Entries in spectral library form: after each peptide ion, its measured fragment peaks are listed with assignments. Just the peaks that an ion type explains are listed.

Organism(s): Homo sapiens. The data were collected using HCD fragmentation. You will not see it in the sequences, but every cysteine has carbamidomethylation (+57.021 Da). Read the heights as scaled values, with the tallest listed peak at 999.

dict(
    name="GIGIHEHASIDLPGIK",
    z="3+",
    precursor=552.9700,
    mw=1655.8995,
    ions=[(143.118,999,"a2"),(414.270,548,"y4"),(129.102,445,"y1-H2O"),(744.404,409,"y14 2+ iso1"),(110.072,358,"immonium H"),(743.902,334,"y14 2+"),(147.113,280,"y1"),(658.853,265,"y12 2+"),(527.358,246,"y5"),(842.496,236,"y8"),(130.087,220,"y1-NH3"),(171.113,208,"b2"),(913.540,149,"y9"),(642.384,138,"y6"),(1050.599,137,"y10"),(437.216,133,"int(GIHE)"),(755.477,122,"y7"),(260.197,78,"y2"),(268.166,68,"int(LPG)"),(706.891,67,"y13-NH3 2+"),(565.786,65,"b11 2+"),(228.135,62,"b3"),(308.171,58,"int(GIH)"),(1179.629,53,"y11"),(317.218,50,"y3"),(372.688,35,"b7 2+")]
)
P(correct): 0.90